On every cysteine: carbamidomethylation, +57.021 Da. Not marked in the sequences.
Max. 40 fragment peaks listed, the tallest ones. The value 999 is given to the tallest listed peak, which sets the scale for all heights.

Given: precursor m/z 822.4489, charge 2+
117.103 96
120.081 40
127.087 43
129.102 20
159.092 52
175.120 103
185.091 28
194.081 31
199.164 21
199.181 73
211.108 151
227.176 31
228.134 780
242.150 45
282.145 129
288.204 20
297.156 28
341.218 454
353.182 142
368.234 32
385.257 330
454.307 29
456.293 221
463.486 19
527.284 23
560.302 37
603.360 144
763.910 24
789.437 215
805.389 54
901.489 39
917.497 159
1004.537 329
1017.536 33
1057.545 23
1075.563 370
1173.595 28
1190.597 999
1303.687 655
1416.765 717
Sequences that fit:
#1 VQLIDASQWFAPLR, probability 99%
Chemical formula: C77H118N20O20 | Calculated monoisotopic mass: 1642.8831 Da | Matched intensity: 89% | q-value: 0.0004 | Organism: Pseudomonas aeruginosa
Matched peaks:
117.103 96 unassigned
120.081 40 immonium F
127.087 43 unassigned
129.102 20 unassigned
159.092 52 immonium W
175.120 103 y1
185.091 28 unassigned
194.081 31 unassigned
199.164 21 unassigned
199.181 73 LI-CO internal
211.108 151 b2-NH3
227.176 31 LI internal
228.134 780 b2
242.150 45 QL internal
282.145 129 unassigned
288.204 20 y2
297.156 28 unassigned
341.218 454 b3
353.182 142 unassigned
368.234 32 y3-NH3
385.257 330 y3
454.307 29 b4
456.293 221 y4
463.486 19 unassigned
527.284 23 unassigned
560.302 37 unassigned
603.360 144 y5
763.910 24 y13-H2O²⁺
789.437 215 y6
805.389 54 unassigned
901.489 39 unassigned
917.497 159 y7
1004.537 329 y8
1017.536 33 unassigned
1057.545 23 y9-H2O
1075.563 370 y9
1173.595 28 unassigned
1190.597 999 y10
1303.687 655 y11
1416.765 717 y12

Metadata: The sample derives from Pseudomonas aeruginosa BWHPSA046. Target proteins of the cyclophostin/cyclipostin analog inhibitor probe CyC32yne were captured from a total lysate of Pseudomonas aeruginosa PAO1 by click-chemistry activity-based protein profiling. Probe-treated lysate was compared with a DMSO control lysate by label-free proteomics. Experimental condition: strain: PAO1; material: total cell lysate; extract: streptavidin enrichment of desthiobiotin-clicked proteins. Proteins were proteolysed with trypsin. Instrument: Q Exactive Plus. The software merged each recognised isotope cluster into one peak at charge 1.